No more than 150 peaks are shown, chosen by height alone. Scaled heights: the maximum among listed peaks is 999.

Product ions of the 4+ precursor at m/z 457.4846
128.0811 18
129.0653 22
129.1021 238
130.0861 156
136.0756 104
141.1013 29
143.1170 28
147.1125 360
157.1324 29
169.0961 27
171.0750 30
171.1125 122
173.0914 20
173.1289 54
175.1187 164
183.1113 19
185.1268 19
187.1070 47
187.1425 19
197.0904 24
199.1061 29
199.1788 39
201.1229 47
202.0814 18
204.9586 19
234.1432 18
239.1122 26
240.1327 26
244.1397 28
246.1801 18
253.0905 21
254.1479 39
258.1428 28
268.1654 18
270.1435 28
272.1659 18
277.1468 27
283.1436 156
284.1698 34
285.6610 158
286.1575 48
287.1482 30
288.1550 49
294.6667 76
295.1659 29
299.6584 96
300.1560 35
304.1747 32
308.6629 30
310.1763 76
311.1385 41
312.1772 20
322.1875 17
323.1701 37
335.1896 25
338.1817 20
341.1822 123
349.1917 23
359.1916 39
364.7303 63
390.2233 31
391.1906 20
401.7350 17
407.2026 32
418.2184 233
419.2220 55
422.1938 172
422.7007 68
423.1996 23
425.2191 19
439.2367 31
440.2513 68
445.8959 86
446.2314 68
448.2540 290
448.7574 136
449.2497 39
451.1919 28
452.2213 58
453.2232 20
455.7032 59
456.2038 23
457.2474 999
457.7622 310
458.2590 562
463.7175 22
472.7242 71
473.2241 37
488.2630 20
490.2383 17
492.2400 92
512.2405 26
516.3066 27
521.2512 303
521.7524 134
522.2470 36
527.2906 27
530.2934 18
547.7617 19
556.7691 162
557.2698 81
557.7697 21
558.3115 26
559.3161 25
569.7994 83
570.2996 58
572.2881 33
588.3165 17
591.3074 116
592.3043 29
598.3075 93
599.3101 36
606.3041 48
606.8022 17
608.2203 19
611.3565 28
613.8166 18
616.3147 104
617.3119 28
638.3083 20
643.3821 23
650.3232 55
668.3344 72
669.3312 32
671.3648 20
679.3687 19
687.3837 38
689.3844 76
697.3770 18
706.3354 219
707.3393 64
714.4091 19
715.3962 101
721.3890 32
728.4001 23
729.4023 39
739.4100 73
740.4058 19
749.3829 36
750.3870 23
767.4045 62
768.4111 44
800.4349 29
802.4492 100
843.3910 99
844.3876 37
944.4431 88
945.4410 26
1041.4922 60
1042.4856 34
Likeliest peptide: FRNPTVAPTHDVTTDR
Reliability: 99%
Matched intensity: 33% | Bonds covered: 13 of 15 | Neutral mass: 1825.909 Da
Marked peaks:
521.2512	y9++
418.2184	b3
706.3354	y6
422.1938	y7++
175.1187	y1
556.7691	y10++
521.7524	y9++ isotope
591.3074	y5
616.3147	b5
715.3962	b6
843.3910	y7
299.6584	b5-H2O++
598.3075	b5-H2O
492.2400	y4
944.4431	y8
445.8959	b12+++
557.2698	y10++ isotope
668.3344	b12++
472.7242	y8++
446.2314	b12+++ isotope
707.3393	y6 isotope
1041.4922	y9
419.2220	b3 isotope
606.3041	y11++
473.2241	y8++ isotope
844.3876	y7 isotope
599.3101	b5-H2O isotope
407.2026	internal APTH
304.1747	b2
390.2233	a3
287.1482	b2-NH3
308.6629	b5++
451.1919	internal PTHD
270.1435	internal APT
258.1428	b4++
945.4410	y8 isotope
512.2405	y9-H2O++
349.1917	b6-H2O++
463.7175	y8-H2O++
557.7697	y10++ 2nd isotope
391.1906	y3
547.7617	y10-H2O++
268.1654	internal VAP
697.3770	b6-H2O
606.8022	y11++ isotope

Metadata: Digestion enzyme: trypsin. Fragment spectra were generated by HCD and measured on Orbitrap Fusion.